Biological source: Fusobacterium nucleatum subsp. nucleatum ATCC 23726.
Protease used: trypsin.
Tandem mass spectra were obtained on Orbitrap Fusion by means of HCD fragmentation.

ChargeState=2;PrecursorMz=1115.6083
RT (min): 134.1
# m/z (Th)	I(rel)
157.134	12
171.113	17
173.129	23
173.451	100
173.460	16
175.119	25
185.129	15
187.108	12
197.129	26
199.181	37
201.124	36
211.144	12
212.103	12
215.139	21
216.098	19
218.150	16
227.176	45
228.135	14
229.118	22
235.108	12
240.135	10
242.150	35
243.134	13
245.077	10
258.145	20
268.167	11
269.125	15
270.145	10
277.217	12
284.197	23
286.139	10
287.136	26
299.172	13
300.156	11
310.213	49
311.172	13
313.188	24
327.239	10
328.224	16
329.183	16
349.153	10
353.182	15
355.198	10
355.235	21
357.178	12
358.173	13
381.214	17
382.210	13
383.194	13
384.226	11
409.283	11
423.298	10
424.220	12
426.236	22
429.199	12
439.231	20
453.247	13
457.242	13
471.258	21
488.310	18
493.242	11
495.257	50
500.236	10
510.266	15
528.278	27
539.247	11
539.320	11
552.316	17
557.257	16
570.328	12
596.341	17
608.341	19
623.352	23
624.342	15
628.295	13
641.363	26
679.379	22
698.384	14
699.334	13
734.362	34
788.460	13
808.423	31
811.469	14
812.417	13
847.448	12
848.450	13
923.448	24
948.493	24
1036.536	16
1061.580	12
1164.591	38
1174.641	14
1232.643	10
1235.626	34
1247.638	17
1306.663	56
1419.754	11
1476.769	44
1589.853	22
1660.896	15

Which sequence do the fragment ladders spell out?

Precursor m/z = 1115.6083, charge = 2+, neutral mass = 2229.202 Da.

y ions, from the C-terminus, starting at water plus a proton (19.018):
y2 218.150: +199.132 = a gap (could be A + K, in either order)
y3 381.214: +163.064 = Y
y4 495.257: +114.043 = N
y5 608.341: +113.084 = L/I
y6 679.379: +71.038 = A
y7 808.423: +129.044 = E
y8 923.448: +115.025 = D
y9 1036.536: +113.088 = L/I
y 1164.591: +128.055 = a gap (could be Q, or A + G, in either order)
y 1235.626: +71.035 = A
y 1306.663: +71.037 = A
y 1419.754: +113.091 = L/I
y 1476.769: +57.015 = G
y 1589.853: +113.084 = L/I
y 1660.896: +71.043 = A
Delta mass, final y ion to intact peptide (MH+): 569.31 = unidentified residues

b series, N-terminal residue first, counted from a proton (1.007):
b2 171.113: +170.106 = a gap (could be A + V, or G + L/I, in either order)
b3 284.197: +113.084 = L/I
b4 355.235: +71.038 = A
b6 570.328: +215.093 = a gap (could be N + T, or Q + S, in either order)
b7 641.363: +71.035 = A
b9 811.469: +170.106 = a gap (could be A + V, or G + L/I, in either order)

From these steps alone: [170.106 Da]LA[215.093 Da]ALGLAA[128.055 Da]LDEALNY[199.132 Da]. L is written for L/I.

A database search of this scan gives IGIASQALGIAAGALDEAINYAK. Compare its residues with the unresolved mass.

170.106 = IG (calculated 170.106)
215.093 = SQ (calculated 215.091)
128.055 = GA (calculated 128.059)
199.132 = AK (calculated 199.132)
Whole peptide: calculated 2229.200 Da, measured 2229.202.

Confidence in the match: near certain
Annotation: 1306.663 y13, 495.257 y4, 1476.769 y15, 1164.591 y11, 201.124 y2-NH3, 242.150 internal-GIA, 1235.626 y12, 808.423 y7, 287.136 internal-ASQ, 641.363 b7, 313.188 internal-QAL, 923.448 y8, 623.352 b7-H2O, 284.197 b3, 1589.853 y16, 679.379 y6, 355.235 b4, 608.341 y5, 171.113 b2, 381.214 y3, 552.316 b6-H2O, 329.183 internal-GIAS, 1036.536 y9, 218.150 y2, 1660.896 y17, 269.125 internal-ASQ-H2O, 624.342 b7-NH3, 811.469 b9, 299.172 internal-AIN, 358.173 internal-ASQA, 570.328 b6, 357.178 internal-GALD, 429.199 internal-ALDE, 300.156 internal-ALD, 1419.754 y14, 349.153 internal-NYA, 327.239 a4